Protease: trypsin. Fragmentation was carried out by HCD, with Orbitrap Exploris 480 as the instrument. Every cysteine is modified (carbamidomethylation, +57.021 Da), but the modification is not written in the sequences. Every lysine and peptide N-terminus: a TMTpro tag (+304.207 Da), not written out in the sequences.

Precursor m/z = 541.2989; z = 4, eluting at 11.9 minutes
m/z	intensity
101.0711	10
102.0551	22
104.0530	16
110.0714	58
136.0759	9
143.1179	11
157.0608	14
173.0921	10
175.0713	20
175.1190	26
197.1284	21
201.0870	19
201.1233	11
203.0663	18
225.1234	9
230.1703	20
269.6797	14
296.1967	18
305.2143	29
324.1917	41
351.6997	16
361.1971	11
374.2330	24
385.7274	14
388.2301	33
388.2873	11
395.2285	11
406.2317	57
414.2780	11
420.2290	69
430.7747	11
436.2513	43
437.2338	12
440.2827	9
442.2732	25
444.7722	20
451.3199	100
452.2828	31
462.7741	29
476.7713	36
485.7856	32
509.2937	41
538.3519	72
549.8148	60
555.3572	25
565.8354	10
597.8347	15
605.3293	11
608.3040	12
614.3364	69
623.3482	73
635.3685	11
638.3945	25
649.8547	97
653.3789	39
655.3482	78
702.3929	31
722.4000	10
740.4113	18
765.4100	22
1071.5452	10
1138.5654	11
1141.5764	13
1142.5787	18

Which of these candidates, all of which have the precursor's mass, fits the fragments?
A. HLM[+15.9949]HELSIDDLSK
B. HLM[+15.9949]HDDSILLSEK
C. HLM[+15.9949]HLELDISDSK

Candidate C.

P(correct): 0.99
Peak assignments:
451.3199 → y1
655.3482 → b8^2
538.3519 → y2
420.2290 → b4^2
110.0714 → immonium H
653.3789 → y3
476.7713 → b5^2
702.3929 → b3
305.2143 → cleaved tag
555.3572 → b2
442.2732 → b1
638.3945 → b3-64
102.0551 → immonium E
740.4113 → y4
351.6997 → b3^2
104.0530 → immonium M
597.8347 → b7^2
269.6797 → y2^2
437.2338 → b8^3
414.2780 → a1
361.1971 → b6^3
635.3685 → y3-18
722.4000 → y4-18